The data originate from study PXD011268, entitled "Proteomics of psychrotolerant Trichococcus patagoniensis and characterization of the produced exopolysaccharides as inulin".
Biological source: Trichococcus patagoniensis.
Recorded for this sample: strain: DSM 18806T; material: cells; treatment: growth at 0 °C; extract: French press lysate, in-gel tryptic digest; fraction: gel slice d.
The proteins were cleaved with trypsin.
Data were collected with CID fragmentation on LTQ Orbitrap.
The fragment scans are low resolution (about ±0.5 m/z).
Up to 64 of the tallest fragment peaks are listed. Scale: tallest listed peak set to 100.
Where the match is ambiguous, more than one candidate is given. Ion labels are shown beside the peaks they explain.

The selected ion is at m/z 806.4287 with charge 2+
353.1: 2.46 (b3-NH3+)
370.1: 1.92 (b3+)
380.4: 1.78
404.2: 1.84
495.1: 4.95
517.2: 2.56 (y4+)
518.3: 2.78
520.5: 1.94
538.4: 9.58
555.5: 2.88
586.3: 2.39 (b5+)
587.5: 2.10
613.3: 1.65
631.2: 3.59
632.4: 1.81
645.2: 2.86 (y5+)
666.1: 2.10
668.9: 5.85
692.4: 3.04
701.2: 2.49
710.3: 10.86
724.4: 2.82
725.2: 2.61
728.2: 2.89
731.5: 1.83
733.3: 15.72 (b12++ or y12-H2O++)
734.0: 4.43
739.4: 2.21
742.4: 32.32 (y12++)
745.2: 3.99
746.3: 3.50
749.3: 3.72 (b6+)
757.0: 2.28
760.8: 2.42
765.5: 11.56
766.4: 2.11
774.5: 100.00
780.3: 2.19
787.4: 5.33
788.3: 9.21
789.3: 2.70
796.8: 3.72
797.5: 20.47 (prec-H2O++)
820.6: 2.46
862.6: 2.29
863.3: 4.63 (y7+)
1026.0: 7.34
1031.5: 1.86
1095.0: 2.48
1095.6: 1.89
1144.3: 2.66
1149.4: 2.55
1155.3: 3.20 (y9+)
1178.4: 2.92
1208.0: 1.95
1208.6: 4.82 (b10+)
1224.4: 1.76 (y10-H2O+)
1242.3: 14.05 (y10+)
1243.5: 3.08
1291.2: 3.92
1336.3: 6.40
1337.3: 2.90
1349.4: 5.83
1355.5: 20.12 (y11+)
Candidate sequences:
1) KKLSEYAM[+15.9949]QLQEK (0.99)
PTMs: oxidation on M8 | Molecular formula: C70H118N18O23S | Monoisotopic mass: 1610.8338 Da | Bond coverage: 9 of 12 | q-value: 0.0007 | Species: Trichococcus patagoniensis | Measured neutral mass: 1610.843 Da